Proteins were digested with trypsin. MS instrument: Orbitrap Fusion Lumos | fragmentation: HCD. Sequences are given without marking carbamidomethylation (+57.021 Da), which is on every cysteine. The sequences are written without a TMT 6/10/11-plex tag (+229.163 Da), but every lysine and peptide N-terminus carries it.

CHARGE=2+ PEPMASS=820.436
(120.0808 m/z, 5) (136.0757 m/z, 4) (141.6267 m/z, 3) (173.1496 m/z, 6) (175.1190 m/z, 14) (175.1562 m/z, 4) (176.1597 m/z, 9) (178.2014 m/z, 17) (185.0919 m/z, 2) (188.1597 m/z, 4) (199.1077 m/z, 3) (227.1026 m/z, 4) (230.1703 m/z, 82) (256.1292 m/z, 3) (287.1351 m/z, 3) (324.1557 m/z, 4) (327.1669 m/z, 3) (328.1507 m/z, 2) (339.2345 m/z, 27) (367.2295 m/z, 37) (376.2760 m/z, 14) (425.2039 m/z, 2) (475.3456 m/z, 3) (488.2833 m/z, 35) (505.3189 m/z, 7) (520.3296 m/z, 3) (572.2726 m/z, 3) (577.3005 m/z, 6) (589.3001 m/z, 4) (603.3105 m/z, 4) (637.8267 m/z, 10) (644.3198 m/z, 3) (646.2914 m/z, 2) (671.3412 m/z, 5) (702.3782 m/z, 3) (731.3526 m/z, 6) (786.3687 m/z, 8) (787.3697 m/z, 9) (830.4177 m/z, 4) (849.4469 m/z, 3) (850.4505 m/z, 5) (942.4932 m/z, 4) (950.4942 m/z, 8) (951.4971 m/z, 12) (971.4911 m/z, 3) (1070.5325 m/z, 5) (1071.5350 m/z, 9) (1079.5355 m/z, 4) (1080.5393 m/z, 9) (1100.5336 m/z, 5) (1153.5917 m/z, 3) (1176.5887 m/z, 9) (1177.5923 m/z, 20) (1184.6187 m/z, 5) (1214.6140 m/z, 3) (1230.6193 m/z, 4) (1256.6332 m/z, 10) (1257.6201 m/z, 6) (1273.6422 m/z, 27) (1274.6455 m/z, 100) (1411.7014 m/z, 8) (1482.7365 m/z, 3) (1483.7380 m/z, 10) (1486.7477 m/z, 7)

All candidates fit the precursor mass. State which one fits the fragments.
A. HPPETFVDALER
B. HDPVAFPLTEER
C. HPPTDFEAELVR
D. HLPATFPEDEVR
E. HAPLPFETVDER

Answer: A
Counting the matched b and y ions gives 10 for A, 3 for B, 5 for C, 3 for D and 3 for E.

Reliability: confident
Peak identities: 175.12: y1, 488.28: y4, 603.31: y5, 702.38: y6, 849.45: y7, 950.49: y8, 1079.54: y9, 1176.59: y10, 1273.64: y11, 367.23: b1, 287.14: y2-NH3, 339.23: a1, 324.16: internal PPE, 328.15: internal PET, 425.20: internal PPET, 572.27: internal PPETF, 671.34: internal PPETFV, 120.08: imm F, 230.17: cleaved tag